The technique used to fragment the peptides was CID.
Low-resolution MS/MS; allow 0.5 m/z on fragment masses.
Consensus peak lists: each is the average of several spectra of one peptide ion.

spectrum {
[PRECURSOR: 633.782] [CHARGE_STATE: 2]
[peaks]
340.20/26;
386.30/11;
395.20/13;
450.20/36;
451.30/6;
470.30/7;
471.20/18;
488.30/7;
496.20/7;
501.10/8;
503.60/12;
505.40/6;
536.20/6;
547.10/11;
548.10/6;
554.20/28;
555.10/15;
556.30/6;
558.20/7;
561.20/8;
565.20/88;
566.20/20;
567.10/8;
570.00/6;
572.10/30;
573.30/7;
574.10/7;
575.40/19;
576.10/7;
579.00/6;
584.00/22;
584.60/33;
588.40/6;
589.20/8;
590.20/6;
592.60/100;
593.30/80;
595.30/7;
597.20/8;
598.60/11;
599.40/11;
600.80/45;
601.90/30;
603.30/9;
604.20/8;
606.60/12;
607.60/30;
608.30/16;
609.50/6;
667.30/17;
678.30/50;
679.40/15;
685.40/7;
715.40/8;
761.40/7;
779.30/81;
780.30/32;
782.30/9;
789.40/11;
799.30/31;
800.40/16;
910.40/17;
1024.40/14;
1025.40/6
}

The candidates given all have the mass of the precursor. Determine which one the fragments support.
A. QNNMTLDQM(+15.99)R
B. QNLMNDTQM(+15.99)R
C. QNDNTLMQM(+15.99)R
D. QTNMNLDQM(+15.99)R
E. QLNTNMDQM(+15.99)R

A. For the b and y ions, the match counts are 9 for A, 5 for B, 4 for C, 5 for D and 4 for E.

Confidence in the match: 99%
Fragment ions:
mz,ion
340.20,b3-NH3
450.20,y3
451.30,y3 isotope
470.30,b4-H2O
471.20,b4-NH3
488.30,b4
565.20,y4
566.20,y4 isotope
589.20,b5
678.30,y5
679.40,y5 isotope
685.40,b6-NH3
761.40,y6-H2O
779.30,y6
780.30,y6 isotope
799.30,b7-H2O
800.40,b7-H2O isotope
910.40,y7
1024.40,y8
1025.40,y8 isotope